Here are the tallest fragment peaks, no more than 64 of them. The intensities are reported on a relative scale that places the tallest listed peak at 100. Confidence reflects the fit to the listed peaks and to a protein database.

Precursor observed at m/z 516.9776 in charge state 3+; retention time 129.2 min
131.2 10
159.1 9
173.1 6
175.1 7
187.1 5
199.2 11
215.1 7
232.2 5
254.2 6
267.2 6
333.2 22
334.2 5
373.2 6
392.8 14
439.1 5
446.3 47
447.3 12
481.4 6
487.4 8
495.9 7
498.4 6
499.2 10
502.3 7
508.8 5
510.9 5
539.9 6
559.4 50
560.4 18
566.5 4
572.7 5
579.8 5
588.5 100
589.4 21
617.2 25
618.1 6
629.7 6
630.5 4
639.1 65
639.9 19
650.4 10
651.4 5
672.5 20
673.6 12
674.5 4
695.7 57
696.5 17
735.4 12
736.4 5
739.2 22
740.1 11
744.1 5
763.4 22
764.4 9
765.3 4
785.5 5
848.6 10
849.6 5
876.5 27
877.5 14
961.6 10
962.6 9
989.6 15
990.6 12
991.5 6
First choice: (ac)-MKAKYVILSVLNK (80%)
Neutral mass: 1547.911 Da
Fragment annotation: 588.5 b10++; 876.5 b7; 763.4 b6; 560.4 y5; 989.6 b8; 877.5 b7 M+1; 990.6 b8 M+1; 131.2 y2++; 764.4 b6 M+1; 373.2 b3; 187.1 b3++

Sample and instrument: Proteolytic enzyme: trypsin. Acquisition details: instrument Orbitrap Fusion, fragmentation HCD. Low-resolution MS/MS; allow 0.5 m/z on fragment masses.